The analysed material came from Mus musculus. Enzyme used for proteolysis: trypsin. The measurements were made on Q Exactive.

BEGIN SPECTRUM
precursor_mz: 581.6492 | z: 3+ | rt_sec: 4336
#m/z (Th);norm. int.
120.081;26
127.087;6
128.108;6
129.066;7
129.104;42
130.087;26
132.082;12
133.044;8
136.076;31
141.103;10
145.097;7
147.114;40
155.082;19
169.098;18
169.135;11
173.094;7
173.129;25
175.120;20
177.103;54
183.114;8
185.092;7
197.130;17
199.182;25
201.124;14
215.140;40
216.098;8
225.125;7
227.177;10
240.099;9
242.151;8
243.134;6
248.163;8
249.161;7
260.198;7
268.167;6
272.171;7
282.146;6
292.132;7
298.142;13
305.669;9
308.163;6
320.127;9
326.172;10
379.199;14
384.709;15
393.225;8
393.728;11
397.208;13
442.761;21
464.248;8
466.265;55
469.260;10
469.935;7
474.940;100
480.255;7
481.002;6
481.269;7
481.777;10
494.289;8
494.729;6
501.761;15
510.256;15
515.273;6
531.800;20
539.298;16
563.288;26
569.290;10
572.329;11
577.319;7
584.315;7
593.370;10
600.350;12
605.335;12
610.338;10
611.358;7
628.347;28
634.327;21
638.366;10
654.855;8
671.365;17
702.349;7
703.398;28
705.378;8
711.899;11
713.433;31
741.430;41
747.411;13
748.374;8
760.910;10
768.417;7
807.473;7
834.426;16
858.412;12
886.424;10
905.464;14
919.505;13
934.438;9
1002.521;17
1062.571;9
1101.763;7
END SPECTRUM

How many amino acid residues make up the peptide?
15 residues.

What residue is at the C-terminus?
Lysine, symbol K.

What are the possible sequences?
(cam)-ALRETLPAEQDLTTK - 85%; else something else - 15%

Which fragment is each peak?
147.114  y1
248.163  y2
577.319  y5
705.378  y6
834.426  y7
905.464  y8
1002.521  y9
501.761  y9++
129.066  b1
242.151  b2
628.347  b5
741.430  b6
129.104  y1-H2O
130.087  y1-NH3
610.338  b5-H2O
305.669  b5-H2O++
600.350  a5
713.433  a6

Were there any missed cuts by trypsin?
1 (after R3).

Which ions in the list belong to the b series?
b1, b2, b5 and b6.

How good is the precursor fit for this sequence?
The calculated m/z equals 581.6476; accordingly, the error equals +2.7 ppm.

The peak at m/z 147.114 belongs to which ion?
The peak at m/z 147.114 is the ion y1, which here means the last residue (K), charge 1+.